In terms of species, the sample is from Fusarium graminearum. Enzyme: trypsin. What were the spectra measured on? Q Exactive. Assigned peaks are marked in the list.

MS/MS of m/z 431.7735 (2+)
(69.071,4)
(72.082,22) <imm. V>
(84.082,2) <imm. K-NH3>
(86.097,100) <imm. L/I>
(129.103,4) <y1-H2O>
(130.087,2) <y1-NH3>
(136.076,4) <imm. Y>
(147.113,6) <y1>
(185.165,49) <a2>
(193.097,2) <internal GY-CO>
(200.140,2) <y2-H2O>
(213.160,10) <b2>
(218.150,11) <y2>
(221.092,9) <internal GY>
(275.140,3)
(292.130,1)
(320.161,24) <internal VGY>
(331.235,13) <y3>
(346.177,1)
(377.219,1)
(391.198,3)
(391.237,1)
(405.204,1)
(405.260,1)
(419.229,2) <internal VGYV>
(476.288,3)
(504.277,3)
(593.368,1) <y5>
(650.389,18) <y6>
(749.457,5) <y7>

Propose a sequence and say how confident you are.
IVGYVLAK
Certainty: 0.99

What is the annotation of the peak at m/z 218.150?
What appears at m/z 218.150 is y2, namely the last 2 residues (AK), charge 1+.

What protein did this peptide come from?
N-acetyltransferase domain-containing protein (FUG_LOCUS34986, A0A2H3FF89, Gibberella zeae), residues 61 to 68.